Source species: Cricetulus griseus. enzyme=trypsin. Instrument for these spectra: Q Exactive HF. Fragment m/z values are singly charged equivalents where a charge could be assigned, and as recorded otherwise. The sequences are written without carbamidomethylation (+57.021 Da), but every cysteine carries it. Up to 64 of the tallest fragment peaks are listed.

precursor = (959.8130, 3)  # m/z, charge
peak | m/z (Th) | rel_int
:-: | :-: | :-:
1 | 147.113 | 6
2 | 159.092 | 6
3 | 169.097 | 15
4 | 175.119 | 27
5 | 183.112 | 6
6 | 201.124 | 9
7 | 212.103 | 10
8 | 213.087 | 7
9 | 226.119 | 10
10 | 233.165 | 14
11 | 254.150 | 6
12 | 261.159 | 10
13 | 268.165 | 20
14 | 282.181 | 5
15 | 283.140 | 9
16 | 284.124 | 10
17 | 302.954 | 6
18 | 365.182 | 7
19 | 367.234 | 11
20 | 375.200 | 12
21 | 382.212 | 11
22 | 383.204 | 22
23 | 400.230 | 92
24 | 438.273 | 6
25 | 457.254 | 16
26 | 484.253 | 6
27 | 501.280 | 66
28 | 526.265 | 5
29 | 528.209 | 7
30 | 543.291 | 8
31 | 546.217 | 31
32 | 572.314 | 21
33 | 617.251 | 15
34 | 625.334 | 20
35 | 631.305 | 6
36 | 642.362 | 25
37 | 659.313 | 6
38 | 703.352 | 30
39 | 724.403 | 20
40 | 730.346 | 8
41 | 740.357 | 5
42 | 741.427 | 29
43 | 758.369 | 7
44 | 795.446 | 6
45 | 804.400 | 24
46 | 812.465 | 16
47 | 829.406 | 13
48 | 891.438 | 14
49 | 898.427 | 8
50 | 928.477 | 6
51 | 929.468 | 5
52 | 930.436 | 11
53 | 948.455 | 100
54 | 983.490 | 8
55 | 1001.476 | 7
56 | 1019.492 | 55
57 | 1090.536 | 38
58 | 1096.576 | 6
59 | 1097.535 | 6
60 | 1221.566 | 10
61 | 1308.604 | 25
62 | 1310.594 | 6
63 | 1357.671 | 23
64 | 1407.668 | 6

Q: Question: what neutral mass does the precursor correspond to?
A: Applying (m/z − 1.00728) × 3 yields 2876.417 Da.

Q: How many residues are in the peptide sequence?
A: Its length is 28 residues.

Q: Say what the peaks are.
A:
175.119,y1+
400.230,y3+
501.280,y4+
572.314,y5+
703.352,y6+
804.400,y7+
891.438,y8+
948.455,y9+
1019.492,y10+
1090.536,y11+
1221.566,y12+
1308.604,y13+
1407.668,y14+
261.159,b2+
375.200,b3+
543.291,b5+
642.362,b6+
741.427,b7+
812.465,b8+
1357.671,b13+
383.204,y3-NH3+
484.253,y4-NH3+
930.436,y9-H2O+
1001.476,y10-H2O+
526.265,b5-NH3+
625.334,b6-NH3+
724.403,b7-NH3+
795.446,b8-NH3+
233.165,a2+
169.097,PA internal
212.103,NP internal
213.087,PD internal
226.119,PQ internal
268.165,PAV internal
283.140,NPA internal
284.124,APD internal
367.234,PAVV internal
438.273,PAVVA internal
546.217,PDAFD internal

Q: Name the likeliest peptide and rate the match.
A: FLNPAVVAPDAFDIVSMAAGSTMATPQR, secure